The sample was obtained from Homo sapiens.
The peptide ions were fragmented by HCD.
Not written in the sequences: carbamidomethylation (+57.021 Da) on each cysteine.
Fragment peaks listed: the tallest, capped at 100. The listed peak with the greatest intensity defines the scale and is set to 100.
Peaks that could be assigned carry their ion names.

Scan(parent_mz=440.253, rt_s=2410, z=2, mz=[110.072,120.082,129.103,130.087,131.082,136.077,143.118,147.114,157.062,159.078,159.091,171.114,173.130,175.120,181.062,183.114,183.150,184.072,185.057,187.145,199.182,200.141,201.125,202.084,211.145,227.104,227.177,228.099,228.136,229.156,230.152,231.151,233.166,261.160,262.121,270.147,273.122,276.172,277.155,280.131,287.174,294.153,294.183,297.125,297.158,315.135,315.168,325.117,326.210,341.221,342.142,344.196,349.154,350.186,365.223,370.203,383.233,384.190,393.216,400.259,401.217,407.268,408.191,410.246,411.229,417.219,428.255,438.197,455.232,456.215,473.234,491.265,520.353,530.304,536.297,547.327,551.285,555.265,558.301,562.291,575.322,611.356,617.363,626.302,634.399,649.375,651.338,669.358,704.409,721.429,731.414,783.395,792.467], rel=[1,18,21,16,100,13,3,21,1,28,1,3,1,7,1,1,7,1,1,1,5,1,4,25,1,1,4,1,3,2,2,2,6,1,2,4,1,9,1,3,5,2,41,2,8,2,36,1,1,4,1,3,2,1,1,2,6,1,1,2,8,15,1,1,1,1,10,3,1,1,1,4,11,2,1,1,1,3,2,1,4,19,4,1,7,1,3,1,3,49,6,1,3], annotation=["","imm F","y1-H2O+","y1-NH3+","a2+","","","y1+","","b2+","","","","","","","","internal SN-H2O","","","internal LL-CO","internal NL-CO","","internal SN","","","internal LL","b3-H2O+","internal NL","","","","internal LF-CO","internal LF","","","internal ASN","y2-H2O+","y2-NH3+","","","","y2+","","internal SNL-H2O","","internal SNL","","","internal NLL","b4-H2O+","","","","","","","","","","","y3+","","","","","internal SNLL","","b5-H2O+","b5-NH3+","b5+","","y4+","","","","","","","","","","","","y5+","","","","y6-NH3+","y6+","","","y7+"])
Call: SASNLLFK - very high
Mods: none
Cleavages seen: 7 of 7
Source protein: CTP synthase 2 (CTPS2, Q9NRF8)
Location: 277-284
Protein's organism: Homo sapiens
Neutral mass: 878.491 Da
Residues whose order the peaks leave open: none